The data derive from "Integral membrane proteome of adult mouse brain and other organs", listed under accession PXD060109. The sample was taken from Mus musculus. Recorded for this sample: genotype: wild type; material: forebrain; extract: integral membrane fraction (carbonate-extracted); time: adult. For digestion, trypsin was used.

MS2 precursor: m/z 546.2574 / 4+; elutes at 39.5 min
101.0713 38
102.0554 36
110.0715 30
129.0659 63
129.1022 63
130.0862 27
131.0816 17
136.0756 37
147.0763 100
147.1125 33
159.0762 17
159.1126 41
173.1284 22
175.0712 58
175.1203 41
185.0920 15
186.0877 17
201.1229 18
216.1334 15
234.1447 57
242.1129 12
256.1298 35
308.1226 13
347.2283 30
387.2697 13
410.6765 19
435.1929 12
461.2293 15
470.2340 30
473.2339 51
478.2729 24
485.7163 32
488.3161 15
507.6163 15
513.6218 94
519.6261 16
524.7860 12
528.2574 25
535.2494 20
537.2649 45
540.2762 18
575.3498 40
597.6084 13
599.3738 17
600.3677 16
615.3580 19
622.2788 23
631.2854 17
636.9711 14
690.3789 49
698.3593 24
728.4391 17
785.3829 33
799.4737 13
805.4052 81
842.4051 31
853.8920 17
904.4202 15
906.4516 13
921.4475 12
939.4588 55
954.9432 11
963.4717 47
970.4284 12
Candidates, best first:
1. SSVTTAGHHHNNPGSGYMLSK: near certain, 99%
Modified residues: none | Formula: C91H140N30O31S | Precursor error: -0.8 ppm | Cleavages seen: 12 of 20 | Organism: Mus musculus | Neutral mass: 2181.000 Da | Residues whose order the peaks leave open: A6-N12, G16-Y17
Annotated peaks: {"y1": 147.11, "y2": 234.14, "y3": 347.23, "y4": 478.27, "y6": 698.36, "y7": 785.38, "y8": 842.41, "y9": 939.46, "y9++": 470.23, "y16++": 853.89, "y17++": 904.42, "y18++": 954.94, "y18+++": 636.97, "b2": 175.07, "b12++": 622.28, "y1-H2O": 129.10, "y1-NH3": 130.09, "y2-H2O": 216.13, "y9-H2O": 921.45, "y9-H2O++": 461.23, "b3-H2O": 256.13, "a2": 147.08, "int PGS": 242.11, "int SGY": 308.12, "imm. H": 110.07, "imm. Y": 136.08}